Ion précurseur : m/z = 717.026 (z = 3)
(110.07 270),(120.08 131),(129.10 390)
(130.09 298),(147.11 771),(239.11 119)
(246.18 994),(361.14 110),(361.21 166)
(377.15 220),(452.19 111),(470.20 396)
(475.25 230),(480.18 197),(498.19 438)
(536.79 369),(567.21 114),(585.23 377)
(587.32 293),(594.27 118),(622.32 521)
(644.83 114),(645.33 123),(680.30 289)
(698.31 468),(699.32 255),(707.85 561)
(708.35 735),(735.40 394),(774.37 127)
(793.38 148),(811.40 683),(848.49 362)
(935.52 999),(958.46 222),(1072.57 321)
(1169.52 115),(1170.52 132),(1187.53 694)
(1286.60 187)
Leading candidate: AQEKDGYLQTQIQLNEDR (prob. 0.60)
Observed mass: 2148.056 Da
Annotated peaks:
(110.07 270) [?],(120.08 131) [?],(129.10 390) [?]
(130.09 298) [?],(147.11 771) [?],(239.11 119) [?]
(246.18 994) [?],(361.14 110) [?],(361.21 166) [?]
(377.15 220) [?],(452.19 111) [?],(470.20 396) [?]
(475.25 230) [?],(480.18 197) [?],(498.19 438) [?]
(536.79 369) [?],(567.21 114) [?],(585.23 377) [?]
(587.32 293) [?],(594.27 118) [?],(622.32 521) [?]
(644.83 114) [?],(645.33 123) [?],(680.30 289) [?]
(698.31 468) [?],(699.32 255) [?],(707.85 561) [?]
(708.35 735) [?],(735.40 394) [?],(774.37 127) [y6]
(793.38 148) [?],(811.40 683) [?],(848.49 362) [?]
(935.52 999) [?],(958.46 222) [?],(1072.57 321) [?]
(1169.52 115) [?],(1170.52 132) [?],(1187.53 694) [?]
(1286.60 187) [?]
Another precursor seems to contribute: GSDTHSLIFNDVK [z=2] - y1 147.11, y2 246.18, b4 361.14, y3 361.21, y4 475.25, b5 498.19, b6 585.23, y5 622.32, b7 698.31, y6 735.40, b8 811.40, y7 848.49, y8 935.52, b9 958.46, y9 1072.57, b11 1187.53, b12 1286.60

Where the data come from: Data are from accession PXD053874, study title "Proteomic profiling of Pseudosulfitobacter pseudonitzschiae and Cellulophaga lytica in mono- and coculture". The study covers Cellulophaga lytica and Pseudosulfitobacter pseudonitzschiae. Experimental condition: material: cells from agar colonies; medium: RMAR agar (1.2% agar). Proteolysis: trypsin. The fragmentation method was HCD, and the measurements were made on Orbitrap Exploris 480.